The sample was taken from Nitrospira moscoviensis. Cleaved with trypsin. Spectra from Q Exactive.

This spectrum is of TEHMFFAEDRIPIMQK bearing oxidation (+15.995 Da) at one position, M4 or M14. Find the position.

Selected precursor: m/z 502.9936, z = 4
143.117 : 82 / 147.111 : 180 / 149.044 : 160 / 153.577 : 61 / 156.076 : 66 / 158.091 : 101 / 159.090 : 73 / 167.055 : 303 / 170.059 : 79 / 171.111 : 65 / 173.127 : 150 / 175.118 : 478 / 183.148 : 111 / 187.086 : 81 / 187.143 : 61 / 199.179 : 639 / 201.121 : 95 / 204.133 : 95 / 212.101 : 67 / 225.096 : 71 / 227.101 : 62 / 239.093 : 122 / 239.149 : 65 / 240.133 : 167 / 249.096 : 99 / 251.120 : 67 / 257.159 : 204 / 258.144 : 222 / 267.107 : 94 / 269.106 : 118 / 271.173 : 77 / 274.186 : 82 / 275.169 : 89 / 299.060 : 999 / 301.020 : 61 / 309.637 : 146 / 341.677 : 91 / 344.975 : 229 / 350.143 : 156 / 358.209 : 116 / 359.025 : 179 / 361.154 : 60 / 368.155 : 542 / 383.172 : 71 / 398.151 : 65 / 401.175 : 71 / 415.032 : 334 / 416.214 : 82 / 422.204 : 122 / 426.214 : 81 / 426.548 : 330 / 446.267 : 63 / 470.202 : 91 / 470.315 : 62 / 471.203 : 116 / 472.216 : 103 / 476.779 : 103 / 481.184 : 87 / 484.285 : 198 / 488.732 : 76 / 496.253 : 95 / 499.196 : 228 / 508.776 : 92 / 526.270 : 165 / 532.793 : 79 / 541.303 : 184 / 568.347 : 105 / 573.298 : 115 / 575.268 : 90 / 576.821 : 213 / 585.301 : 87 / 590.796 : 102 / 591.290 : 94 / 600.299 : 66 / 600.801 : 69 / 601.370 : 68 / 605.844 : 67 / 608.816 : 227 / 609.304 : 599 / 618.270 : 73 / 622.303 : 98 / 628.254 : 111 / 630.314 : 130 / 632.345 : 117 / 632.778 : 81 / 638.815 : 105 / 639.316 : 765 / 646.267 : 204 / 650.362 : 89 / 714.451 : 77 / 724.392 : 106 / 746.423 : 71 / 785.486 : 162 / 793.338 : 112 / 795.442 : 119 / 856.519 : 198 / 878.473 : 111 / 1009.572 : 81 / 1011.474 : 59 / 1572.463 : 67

b4 at 499.196, y10 2+ at 608.816 and b5 at 646.267 will fit M14 but will not fit M4. The modification sits at M14, so the peptide is TEHMFFAEDRIPIM[Oxidation]QK.

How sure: 99%
Marked peaks: 147.111: y1, 257.159: y2-H2O, 258.144: y2-NH3, 275.169: y2, 350.143: b3-H2O, 358.209: y3-CH4SO, 368.155: b3, 422.204: y3, 471.203: a4, 476.779: y8-CH4SO 2+, 481.184: b4-H2O, 499.196: b4, 508.776: y8 2+, 541.303: y9-CH4SO 2+, 573.298: y9 2+, 576.821: y10-CH4SO 2+, 600.299: y10-NH3 2+, 600.801: y10-NH3 2+ 13C, 608.816: y10 2+, 618.270: a5, 628.254: b5-H2O, 632.345: y5, 632.778: b10 2+, 646.267: b5, 793.338: b6